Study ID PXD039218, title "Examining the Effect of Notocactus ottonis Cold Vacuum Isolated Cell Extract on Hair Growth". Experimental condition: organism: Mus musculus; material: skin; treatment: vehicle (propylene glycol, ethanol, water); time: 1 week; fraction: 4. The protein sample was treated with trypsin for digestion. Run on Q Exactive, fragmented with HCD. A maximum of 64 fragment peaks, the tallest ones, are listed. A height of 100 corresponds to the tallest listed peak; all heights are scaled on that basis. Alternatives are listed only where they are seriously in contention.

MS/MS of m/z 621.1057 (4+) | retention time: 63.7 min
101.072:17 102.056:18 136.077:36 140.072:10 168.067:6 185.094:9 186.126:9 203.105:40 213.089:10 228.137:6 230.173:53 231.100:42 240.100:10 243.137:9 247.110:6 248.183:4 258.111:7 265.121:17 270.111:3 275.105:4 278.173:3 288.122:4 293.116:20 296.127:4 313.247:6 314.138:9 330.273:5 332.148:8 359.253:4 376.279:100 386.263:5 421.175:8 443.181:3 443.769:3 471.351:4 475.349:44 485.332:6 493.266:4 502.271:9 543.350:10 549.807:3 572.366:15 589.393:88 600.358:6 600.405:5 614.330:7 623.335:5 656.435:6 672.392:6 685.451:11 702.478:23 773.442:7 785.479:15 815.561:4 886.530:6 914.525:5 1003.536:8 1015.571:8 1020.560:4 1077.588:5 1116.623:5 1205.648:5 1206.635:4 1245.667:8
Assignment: TETEGQK[+229.1629]LEYEQLLDVK[+229.1629], 75%
Assignments: immonium Q = 101.072, immonium E = 102.056, immonium Y = 136.077, a2 = 203.105, b2-H2O = 213.089, intact tag = 230.173, b2 = 231.100, int(EQ-H2O) = 240.100, int(LE) = 243.137, int(EQ) = 258.111, int(EY-CO) = 265.121, int(TEG-H2O) = 270.111, int(EY-H2O) = 275.105, int(TEG) = 288.122, int(EY) = 293.116, b3-H2O = 314.138, b3 = 332.148, y1-NH3 = 359.253, y1 = 376.279, int(YEQ) = 421.175, b4-H2O = 443.181, int(K[+229.1629]L) = 471.351, y2 = 475.349, b7-H2O(2+) = 493.266, b7(2+) = 502.271, int(GQK[+229.1629]) = 543.350, b8-H2O(2+) = 549.807, y3-H2O = 572.366, b9-H2O(2+) = 614.330, b9(2+) = 623.335, int(GQK[+229.1629]L) = 656.435, int(EGQK[+229.1629]) = 672.392, y4-H2O = 685.451, b7 = 1003.536, b8 = 1116.623, b9 = 1245.667